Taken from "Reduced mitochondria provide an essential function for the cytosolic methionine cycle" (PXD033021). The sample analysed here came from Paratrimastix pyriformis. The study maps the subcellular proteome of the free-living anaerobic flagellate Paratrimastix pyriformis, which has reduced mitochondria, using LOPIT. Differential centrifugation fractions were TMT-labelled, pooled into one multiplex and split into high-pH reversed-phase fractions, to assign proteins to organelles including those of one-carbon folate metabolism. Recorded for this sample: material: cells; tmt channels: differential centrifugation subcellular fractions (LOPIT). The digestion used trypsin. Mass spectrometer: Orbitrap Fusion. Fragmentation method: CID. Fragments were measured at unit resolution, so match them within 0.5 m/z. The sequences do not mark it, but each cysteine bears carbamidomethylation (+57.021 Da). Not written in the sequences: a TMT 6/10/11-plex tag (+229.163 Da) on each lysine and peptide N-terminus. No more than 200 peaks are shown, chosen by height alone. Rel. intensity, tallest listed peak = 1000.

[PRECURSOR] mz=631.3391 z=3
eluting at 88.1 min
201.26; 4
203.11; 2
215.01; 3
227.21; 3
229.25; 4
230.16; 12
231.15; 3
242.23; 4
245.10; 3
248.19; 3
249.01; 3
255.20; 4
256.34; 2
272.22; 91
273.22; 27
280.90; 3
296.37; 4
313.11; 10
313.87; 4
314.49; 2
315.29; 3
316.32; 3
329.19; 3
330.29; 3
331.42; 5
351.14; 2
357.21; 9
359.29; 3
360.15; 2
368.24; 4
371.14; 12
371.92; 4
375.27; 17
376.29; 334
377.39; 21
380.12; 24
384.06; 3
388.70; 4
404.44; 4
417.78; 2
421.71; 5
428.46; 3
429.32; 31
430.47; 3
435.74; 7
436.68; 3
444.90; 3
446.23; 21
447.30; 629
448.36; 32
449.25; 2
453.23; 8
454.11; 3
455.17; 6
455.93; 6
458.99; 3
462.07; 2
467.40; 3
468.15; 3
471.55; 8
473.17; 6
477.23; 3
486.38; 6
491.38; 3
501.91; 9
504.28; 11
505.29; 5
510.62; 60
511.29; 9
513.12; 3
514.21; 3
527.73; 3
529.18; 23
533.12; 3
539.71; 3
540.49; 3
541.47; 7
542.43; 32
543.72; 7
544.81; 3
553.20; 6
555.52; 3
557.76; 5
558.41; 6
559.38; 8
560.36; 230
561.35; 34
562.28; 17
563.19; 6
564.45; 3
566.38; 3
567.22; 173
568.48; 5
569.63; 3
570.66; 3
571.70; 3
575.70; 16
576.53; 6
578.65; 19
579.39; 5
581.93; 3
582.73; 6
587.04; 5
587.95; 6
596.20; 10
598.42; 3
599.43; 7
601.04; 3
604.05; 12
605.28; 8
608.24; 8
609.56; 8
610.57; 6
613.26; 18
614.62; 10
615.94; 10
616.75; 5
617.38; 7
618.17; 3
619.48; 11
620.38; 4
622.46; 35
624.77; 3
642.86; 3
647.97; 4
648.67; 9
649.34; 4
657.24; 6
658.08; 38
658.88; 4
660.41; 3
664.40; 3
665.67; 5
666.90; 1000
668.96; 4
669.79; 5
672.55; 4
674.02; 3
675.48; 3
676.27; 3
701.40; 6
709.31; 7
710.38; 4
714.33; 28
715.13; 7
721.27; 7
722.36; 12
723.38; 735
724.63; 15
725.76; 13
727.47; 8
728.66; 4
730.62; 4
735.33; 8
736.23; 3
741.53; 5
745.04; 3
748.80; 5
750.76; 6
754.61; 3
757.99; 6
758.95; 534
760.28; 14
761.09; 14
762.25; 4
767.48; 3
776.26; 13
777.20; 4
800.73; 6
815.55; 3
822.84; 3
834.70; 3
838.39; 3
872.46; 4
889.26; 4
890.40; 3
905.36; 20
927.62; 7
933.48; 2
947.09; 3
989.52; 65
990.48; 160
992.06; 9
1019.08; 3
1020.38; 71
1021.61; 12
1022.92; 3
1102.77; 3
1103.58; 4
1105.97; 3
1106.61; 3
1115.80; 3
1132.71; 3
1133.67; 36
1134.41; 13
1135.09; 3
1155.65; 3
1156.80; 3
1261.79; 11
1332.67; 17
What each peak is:
376.29  y1
377.39  y1 isotope
429.32  y2-H2O
430.47  y2-H2O isotope
447.30  y2
448.36  y2 isotope
510.62  b7²⁺
542.43  y3-H2O
560.36  y3
561.35  y3 isotope
567.22  b8²⁺
622.46  b9-H2O²⁺
666.90  b10²⁺
714.33  b11-H2O²⁺
723.38  b11²⁺
758.95  b12²⁺
1020.38  b7
1133.67  b8
Best match: TSDDQEDLQAIAK, 99%
Mods: only the fixed ones
Elemental formula: C74[13C]8H136N18[15N]2O30
Calculated monoisotopic mass: 1890.9940 Da
Precursor error: +0.8 ppm
Organism: Paratrimastix pyriformis
Residues the ladder does not order: T1-D7, Q9-A10